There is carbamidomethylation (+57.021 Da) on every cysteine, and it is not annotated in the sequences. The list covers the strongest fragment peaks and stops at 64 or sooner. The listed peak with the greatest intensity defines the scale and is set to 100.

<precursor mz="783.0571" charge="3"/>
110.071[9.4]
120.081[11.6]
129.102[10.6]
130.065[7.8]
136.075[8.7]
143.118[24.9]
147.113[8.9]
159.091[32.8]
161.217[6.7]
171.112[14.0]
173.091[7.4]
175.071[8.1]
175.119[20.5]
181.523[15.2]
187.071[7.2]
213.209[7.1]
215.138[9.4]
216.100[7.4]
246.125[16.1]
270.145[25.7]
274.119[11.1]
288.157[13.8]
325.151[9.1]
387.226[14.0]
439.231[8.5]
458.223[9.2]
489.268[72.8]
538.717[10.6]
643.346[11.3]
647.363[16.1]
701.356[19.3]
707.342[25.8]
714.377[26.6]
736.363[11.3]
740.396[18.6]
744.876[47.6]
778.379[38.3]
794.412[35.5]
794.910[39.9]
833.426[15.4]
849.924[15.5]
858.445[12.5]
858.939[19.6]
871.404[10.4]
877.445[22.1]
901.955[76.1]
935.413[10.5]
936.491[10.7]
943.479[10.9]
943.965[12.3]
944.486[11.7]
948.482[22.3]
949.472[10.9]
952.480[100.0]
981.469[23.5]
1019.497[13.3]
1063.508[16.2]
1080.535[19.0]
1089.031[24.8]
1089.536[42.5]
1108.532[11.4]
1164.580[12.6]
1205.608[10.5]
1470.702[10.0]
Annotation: y1 +R at 175.119, y6 at 647.363, y8 +AD at 833.426, y12 at 1205.608, y14²⁺ +PV at 701.356, y15²⁺ +S at 744.876, y16²⁺ +V at 794.412, y17²⁺ +Q at 858.445, y18²⁺ +S at 901.955, y19²⁺ +T at 952.480, y21²⁺ +SW at 1089.031, b2 +AV at 171.112, y15-NH3²⁺ at 736.363, y17-NH3²⁺ at 849.924, y19-H2O²⁺ at 943.479, y19-NH3²⁺ at 943.965, y21-NH3²⁺ at 1080.535, a2 at 143.118, internal DA at 187.071, internal SQ at 216.100, internal SW-CO at 246.125, internal SW at 274.119, immonium W at 159.091, y16²⁺ M+1 at 794.910, y17²⁺ M+1 at 858.939, y21²⁺ M+1 at 1089.536
Possible identities:
1) AVSWTSQVSPVAVSDADSAGTRR - 0.99
Modified residues: none; Theoretical neutral mass: 2346.1564 Da; Precursor mass error: -2.9 ppm; Intensity explained: 53%; Cleavages seen: 11 of 22; Protein match: Transmembrane protein (TGME49_225010, S8GEY9); Species: Toxoplasma gondii; Stretches of unproven order: A1-V2, S3-W4, P10-V11, A12-D15, A16-D17, S18-R22

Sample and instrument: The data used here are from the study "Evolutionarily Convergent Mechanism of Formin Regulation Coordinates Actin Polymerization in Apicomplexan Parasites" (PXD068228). Taxonomy: Toxoplasma gondii ME49. Conditions of this sample: strain: ME49; extract: in-gel tryptic digest. The peptides result from digestion with trypsin. Acquisition was done on Orbitrap Eclipse.